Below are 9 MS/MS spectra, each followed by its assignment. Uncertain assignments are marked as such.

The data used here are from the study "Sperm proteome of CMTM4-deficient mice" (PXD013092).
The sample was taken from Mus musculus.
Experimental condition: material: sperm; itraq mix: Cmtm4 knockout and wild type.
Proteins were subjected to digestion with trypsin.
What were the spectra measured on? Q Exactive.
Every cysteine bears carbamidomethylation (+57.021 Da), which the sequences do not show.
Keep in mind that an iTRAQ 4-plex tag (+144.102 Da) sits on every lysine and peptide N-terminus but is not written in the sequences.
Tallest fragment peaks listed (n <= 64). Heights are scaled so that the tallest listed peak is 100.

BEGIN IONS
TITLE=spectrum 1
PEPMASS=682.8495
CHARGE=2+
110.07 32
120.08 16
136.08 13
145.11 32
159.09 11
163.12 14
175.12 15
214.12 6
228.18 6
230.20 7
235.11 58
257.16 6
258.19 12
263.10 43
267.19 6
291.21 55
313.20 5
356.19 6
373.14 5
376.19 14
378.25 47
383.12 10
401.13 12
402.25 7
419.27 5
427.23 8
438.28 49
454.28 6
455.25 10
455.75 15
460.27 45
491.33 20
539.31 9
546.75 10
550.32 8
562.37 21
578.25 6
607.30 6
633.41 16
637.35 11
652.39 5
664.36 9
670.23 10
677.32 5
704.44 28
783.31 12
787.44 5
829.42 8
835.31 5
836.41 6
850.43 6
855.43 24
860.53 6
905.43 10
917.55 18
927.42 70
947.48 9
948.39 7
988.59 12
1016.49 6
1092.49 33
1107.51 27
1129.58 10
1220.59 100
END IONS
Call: LCCVLDFK with a sodium ion in place of a proton (+21.982 Da) (unlocalised)
Chance of being right: 0.90
Taxon: Mus musculus
Peak annotations: 120.08 F immonium, 145.11 cleaved tag, 230.20 a1, 258.19 b1, 291.21 y1, 438.28 y2, 578.25 b3, 677.32 b4, 787.44 y5, 927.42 b6, 947.48 y6, 1107.51 y7

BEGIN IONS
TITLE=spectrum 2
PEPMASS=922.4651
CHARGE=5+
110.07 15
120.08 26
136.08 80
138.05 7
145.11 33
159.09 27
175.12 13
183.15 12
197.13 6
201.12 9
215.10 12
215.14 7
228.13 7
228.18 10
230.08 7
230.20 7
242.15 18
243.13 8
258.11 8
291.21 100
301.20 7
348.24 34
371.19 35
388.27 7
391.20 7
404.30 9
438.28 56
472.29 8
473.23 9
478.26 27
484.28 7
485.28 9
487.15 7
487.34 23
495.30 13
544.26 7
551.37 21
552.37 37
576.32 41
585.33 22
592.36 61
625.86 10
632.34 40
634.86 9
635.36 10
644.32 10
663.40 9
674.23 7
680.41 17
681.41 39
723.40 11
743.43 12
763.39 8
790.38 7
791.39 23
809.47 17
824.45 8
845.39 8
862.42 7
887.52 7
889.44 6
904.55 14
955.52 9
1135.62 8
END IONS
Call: KYYPDITVIVADDSKEPLEIN[+0.9840]DDYVEYYTMPFGK
Chance of being right: 0.70
Other candidates: KYYPDITVIVADDSKEPLEINDDYVEYYTMPFGK at M+1 (0.20)
Deamidation and a 13C precursor both add about 1 Da.
Taxon: Mus musculus
Peak annotations, taking the likeliest candidate: 120.08 F immonium, 136.08 Y immonium, 145.11 cleaved tag, 197.13 int. IT-H2O, 201.12 int. TV, 215.14 int. IT, 243.13 int. LE, 291.21 y1, 348.24 y2, 478.26 b5 2+, 495.30 y3, 552.37 a2, 576.32 b7-H2O 2+, 585.33 b7 2+, 592.36 y4, 625.86 b8-H2O 2+, 634.86 b8 2+, 635.36 b8 2+ M+1, 723.40 y5, 743.43 b3, 824.45 y6, 955.52 b5, 1135.62 b16 2+

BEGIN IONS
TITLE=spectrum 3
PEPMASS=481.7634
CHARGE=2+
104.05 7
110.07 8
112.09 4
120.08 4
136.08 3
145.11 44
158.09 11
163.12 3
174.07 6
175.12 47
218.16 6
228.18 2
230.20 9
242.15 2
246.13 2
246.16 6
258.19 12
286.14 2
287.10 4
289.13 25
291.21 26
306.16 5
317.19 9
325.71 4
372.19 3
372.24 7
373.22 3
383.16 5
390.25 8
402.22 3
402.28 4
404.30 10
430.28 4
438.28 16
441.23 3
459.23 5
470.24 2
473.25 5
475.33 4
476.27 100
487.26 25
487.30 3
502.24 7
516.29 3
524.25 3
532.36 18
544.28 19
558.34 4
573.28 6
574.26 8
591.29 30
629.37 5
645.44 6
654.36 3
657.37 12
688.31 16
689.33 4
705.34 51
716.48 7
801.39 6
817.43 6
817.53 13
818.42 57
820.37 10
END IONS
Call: INN[+0.9840]GIMR
Chance of being right: 0.99
Formula: C37[13C]3H71N12[15N]O12S | Explained intensity: 61%
Peak annotations: 104.05 M immonium, 112.09 R-NH3 immonium, 145.11 cleaved tag, 158.09 y1-NH3, 175.12 y1, 230.20 a1, 258.19 b1, 286.14 int. N[+0.9840]GI, 287.10 int. NN[+0.9840]G, 289.13 y2-NH3, 306.16 y2, 372.24 b2, 402.22 y3-NH3, 459.23 y4-NH3, 470.24 b3-NH3, 473.25 parent-NH3 2+, 476.27 y4, 487.26 b3, 516.29 a4, 544.28 b4, 574.26 y5-NH3, 591.29 y5, 629.37 a5, 657.37 b5, 688.31 y6-NH3, 705.34 y6

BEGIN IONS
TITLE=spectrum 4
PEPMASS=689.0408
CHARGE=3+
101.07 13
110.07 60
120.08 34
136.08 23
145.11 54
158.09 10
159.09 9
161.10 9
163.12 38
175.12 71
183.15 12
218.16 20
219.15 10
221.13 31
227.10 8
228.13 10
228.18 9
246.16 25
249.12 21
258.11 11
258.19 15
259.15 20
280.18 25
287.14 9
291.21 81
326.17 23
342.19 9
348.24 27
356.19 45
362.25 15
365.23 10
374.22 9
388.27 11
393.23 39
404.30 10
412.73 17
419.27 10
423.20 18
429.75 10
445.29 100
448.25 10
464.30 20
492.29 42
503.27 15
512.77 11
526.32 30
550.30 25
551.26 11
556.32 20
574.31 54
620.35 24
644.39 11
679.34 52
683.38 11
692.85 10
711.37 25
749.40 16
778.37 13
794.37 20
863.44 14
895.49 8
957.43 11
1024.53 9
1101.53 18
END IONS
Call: NPFAHLAEPLDAAQPGK at M+1
Chance of being right: 0.99
Formula: C88[13C]6H146N24[15N]2O26 | Explained intensity: 47% | Taxon: Mus musculus
Peak annotations: 101.07 Q immonium, 110.07 H immonium, 120.08 F immonium, 145.11 cleaved tag, 258.11 int. DAA, 259.15 b1, 291.21 y1, 326.17 int. PLD, 348.24 y2, 356.19 b5 2+, 393.23 int. AHLA, 412.73 b6 2+, 445.29 y3, 448.25 b7 2+, 503.27 b3, 512.77 b8 2+, 556.32 y4-NH3, 574.31 b4, 644.39 y5, 711.37 b5, 895.49 b7, 1024.53 b8

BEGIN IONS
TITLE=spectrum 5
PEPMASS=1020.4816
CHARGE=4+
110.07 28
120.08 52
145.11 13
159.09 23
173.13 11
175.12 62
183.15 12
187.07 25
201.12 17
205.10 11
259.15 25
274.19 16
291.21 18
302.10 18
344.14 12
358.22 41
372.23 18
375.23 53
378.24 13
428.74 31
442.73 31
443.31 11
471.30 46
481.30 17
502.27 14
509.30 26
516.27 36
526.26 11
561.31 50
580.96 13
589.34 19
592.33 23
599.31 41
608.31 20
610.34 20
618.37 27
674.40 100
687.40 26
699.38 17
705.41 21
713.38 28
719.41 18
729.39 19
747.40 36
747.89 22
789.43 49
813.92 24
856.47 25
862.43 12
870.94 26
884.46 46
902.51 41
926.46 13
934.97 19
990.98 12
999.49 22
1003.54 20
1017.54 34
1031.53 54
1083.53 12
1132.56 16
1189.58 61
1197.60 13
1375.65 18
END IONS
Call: NLHTHHFPSPLSNNQEVSAFGEDGEGDDLDLWTVR at M+1
Chance of being right: 0.99
Formula: C175[13C]3H261N50[15N]O60 | Explained intensity: 83% | Taxon: Mus musculus
Peak annotations: 110.07 H immonium, 120.08 F immonium, 145.11 cleaved tag, 159.09 W immonium, 173.13 int. LS-CO, 175.12 y1, 187.07 int. GE, 201.12 int. LS, 205.10 int. FG, 259.15 b1, 274.19 y2, 302.10 int. GED, 344.14 int. DDL, 372.23 b2, 375.23 y3, 442.73 b6 2+, 481.30 a3, 509.30 b3, 516.27 b7 2+, 526.26 int. PLSNN, 561.31 y4, 580.96 b14 3+, 592.33 b4-H2O, 599.31 b9-H2O 2+, 608.31 b9 2+, 610.34 b4, 674.40 y5, 713.38 b11 2+, 719.41 a5, 729.39 b5-H2O, 747.40 b5, 747.89 b12-H2O 2+, 789.43 y6, 813.92 b13 2+, 856.47 a6, 862.43 b14-NH3 2+, 870.94 b14 2+, 884.46 b6, 902.51 y7, 926.46 b15-NH3 2+, 934.97 b15 2+, 990.98 b16-NH3 2+, 999.49 b16 2+, 1003.54 a7, 1017.54 y8, 1031.53 b7, 1083.53 b18-H2O 2+, 1132.56 y9, 1189.58 y10, 1197.60 b9-H2O, 1375.65 y12

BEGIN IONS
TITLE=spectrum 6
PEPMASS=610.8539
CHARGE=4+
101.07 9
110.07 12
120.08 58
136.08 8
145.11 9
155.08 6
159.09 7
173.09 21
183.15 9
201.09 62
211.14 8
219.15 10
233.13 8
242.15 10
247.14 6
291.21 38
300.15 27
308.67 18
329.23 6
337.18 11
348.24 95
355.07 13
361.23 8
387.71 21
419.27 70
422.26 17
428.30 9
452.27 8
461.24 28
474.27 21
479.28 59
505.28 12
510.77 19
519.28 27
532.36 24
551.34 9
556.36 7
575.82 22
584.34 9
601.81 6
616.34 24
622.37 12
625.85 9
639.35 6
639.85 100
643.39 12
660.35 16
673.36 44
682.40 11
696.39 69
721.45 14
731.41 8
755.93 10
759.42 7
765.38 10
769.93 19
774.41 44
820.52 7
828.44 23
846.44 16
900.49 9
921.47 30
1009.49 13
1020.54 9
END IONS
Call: ALVQTQDHLQLFLQQLAGK at M+1
Chance of being right: 0.98
Formula: C105[13C]6H183N29[15N]2O30 | Explained intensity: 45% | Taxon: Mus musculus
Peak annotations: 101.07 Q immonium, 110.07 H immonium, 120.08 F immonium, 145.11 cleaved tag, 242.15 int. LQ, 291.21 y1, 329.23 b2, 348.24 y2, 419.27 y3, 428.30 b3, 519.28 b8 2+, 532.36 y4, 556.36 b4, 575.82 b9 2+, 639.85 b10 2+, 643.39 y5-NH3, 696.39 b11 2+, 769.93 b12 2+, 900.49 b7

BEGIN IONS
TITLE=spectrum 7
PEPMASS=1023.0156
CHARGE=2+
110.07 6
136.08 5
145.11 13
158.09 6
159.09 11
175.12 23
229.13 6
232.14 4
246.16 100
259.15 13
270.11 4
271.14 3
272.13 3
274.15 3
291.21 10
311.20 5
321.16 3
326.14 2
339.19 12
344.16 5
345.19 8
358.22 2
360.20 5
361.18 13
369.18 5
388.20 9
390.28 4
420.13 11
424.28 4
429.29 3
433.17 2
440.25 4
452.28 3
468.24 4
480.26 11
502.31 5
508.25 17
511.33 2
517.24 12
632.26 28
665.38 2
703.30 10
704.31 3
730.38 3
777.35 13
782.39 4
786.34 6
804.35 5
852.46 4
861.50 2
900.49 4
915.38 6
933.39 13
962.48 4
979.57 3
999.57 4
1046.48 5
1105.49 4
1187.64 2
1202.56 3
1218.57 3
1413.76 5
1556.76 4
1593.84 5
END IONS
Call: NEEDATELVGLAQAVN[+0.9840]AR
Chance of being right: 0.99
Formula: C82[13C]3H141N24[15N]O33 | Explained intensity: 59% | Taxon: Mus musculus
Peak annotations: 145.11 cleaved tag, 158.09 y1-NH3, 175.12 y1, 229.13 y2-NH3, 246.16 y2, 259.15 b1, 271.14 int. AQA, 344.16 y3-NH3, 360.20 a2, 361.18 y3, 388.20 b2, 517.24 b3, 632.26 b4, 703.30 b5, 730.38 y7, 786.34 b6-H2O, 804.35 b6, 900.49 y9, 915.38 b7-H2O, 933.39 b7, 999.57 y10, 1046.48 b8, 1202.56 b10, 1413.76 y14

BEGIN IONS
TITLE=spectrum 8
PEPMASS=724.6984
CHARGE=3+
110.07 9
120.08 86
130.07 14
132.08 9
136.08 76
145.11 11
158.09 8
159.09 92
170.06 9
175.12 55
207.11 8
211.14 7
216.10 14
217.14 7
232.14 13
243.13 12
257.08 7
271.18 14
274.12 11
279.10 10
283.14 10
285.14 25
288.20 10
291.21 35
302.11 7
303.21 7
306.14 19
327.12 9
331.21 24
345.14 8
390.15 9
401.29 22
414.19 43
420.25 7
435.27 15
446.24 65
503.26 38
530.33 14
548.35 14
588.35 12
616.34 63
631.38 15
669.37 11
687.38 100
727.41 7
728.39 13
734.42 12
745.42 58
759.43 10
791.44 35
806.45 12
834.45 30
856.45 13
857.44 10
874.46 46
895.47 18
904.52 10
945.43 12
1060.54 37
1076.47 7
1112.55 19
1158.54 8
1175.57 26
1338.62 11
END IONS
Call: SVN[+0.9840]GLAFYDWENTELIR
Chance of being right: 0.99
Formula: C96[13C]3H146N23[15N]O31 | Explained intensity: 75% | Taxon: Mus musculus
Peak annotations: 120.08 F immonium, 136.08 Y immonium, 145.11 cleaved tag, 158.09 y1-NH3, 159.09 W immonium, 175.12 y1, 216.10 int. NT, 232.14 b1, 243.13 int. EL, 271.18 y2-NH3, 274.12 int. DW-CO, 279.10 int. YD, 288.20 y2, 302.11 int. DW, 303.21 a2, 331.21 b2, 345.14 int. ENT, 401.29 y3, 446.24 b3, 503.26 b4, 530.33 y4, 588.35 a5, 616.34 b5, 631.38 y5, 669.37 b6-H2O, 687.38 b6, 727.41 y6-H2O, 728.39 y6-NH3, 745.42 y6, 806.45 a7, 834.45 b7, 856.45 y7-H2O, 857.44 y7-NH3, 874.46 y7, 1060.54 y8, 1112.55 b9, 1158.54 y9-NH3, 1175.57 y9, 1338.62 y10

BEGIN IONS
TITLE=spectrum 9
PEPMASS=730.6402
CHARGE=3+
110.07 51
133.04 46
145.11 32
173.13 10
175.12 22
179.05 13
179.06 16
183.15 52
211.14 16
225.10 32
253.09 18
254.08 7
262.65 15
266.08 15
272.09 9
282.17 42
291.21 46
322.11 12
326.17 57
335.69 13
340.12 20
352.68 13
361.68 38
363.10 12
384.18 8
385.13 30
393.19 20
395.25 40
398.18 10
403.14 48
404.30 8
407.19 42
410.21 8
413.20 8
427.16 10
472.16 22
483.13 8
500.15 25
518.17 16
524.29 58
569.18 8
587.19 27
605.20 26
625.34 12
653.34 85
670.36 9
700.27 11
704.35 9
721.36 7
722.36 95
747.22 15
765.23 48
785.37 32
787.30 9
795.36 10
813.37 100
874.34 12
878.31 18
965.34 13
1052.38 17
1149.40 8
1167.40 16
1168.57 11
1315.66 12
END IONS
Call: HLEECPLDSSLCSDHSC
Chance of being right: 0.99
Formula: C84[13C]3H136N25[15N]O34S3 | Explained intensity: 73% | Taxon: Mus musculus | Specificity: one end was not made by the enzyme
Peak annotations: 110.07 H immonium, 133.04 C(cam) immonium, 145.11 cleaved tag, 179.05 y1, 183.15 int. PL-CO, 211.14 int. PL, 225.10 int. HS, 253.09 int. DH, 262.65 b3 2+, 266.08 y2, 282.17 b1, 322.11 int. SDH-H2O, 326.17 int. PLD, 340.12 int. SDH, 363.10 int. CSD, 385.13 y3-H2O, 395.25 b2, 398.18 b5-H2O 2+, 403.14 y3, 407.19 b5 2+, 413.20 int. PLDS, 427.16 int. SDHS, 500.15 y4-H2O, 518.17 y4, 524.29 b3, 587.19 y5-H2O, 605.20 y5, 625.34 a4, 653.34 b4, 747.22 y6-H2O, 765.23 y6, 785.37 a5, 795.36 b5-H2O, 813.37 b5, 878.31 y7, 965.34 y8, 1052.38 y9, 1149.40 y10-H2O, 1167.40 y10